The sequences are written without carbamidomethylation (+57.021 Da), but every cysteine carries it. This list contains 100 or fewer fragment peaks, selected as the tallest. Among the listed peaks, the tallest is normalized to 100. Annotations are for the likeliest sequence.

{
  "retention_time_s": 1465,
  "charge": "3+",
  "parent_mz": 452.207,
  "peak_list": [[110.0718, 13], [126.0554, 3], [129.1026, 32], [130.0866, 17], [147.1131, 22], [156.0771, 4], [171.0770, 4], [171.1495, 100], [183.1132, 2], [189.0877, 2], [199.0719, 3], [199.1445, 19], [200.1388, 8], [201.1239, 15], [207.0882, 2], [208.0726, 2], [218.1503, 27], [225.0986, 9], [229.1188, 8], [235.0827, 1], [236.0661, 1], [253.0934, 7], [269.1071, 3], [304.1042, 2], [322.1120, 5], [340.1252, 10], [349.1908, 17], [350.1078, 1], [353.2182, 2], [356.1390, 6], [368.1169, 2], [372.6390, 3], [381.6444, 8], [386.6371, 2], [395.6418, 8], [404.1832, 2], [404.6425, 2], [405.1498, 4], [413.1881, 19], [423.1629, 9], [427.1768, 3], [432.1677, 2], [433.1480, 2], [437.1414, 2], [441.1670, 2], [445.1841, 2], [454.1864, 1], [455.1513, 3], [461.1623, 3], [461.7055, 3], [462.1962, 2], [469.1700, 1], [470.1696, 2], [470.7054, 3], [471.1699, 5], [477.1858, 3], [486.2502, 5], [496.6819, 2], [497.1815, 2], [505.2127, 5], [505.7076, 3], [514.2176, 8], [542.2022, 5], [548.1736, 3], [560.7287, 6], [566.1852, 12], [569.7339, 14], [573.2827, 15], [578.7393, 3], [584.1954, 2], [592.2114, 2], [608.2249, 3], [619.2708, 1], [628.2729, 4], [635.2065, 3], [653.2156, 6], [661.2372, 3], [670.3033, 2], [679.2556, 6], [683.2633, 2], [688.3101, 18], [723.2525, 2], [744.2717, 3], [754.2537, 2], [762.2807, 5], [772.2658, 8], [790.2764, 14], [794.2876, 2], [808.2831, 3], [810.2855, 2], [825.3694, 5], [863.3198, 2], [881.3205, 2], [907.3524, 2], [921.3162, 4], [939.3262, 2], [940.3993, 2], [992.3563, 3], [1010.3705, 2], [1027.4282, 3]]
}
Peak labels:
y_1: 147.1131
y_2: 218.1503
y_3: 349.1908
y_4: 486.2502
y_5: 573.2827
y_6: 688.3101
y_7: 825.3694
y_7++: 413.1881
y_8: 940.3993
y_8++: 470.7054
y_9: 1027.4282
y_9++: 514.2176
y_10++: 578.7393
y_11++: 628.2729
b_2: 199.1445
y_1-H2O: 129.1026
y_1-NH3: 130.0866
y_2-H2O: 200.1388
y_2-NH3: 201.1239
y_6-H2O: 670.3033
y_7-H2O++: 404.1832
y_9-H2O++: 505.2127
y_9-NH3++: 505.7076
y_10-H2O++: 569.7339
y_11-H2O++: 619.2708
b_10-NH3++: 560.7287
a_2: 171.1495
int SH-H2O: 207.0882
int SH: 225.0986
int VE: 229.1188
int N[Deamidated]H: 253.0934
int HM: 269.1071
int SN[Deamidated]H: 340.1252
int SHM: 356.1390
int SHMA: 427.1768
int SN[Deamidated]HD: 455.1513
int ESN[Deamidated]H: 469.1700
int DSHM: 471.1699
int HDSH: 477.1858
immonium H: 110.0718
Proposed peptide: VVESN[Deamidated]HDSHMAK
How sure: 99%
Monoisotopic mass: 1353.5983 Da | Share of listed intensity explained: 70% | Backbone bonds with an ion: 11 of 11 | Taxon: Homo sapiens | Measured neutral mass: 1353.599 Da | Order not fixed by the main ion series: none

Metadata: Organism(s): Homo sapiens. Fragmentation | HCD.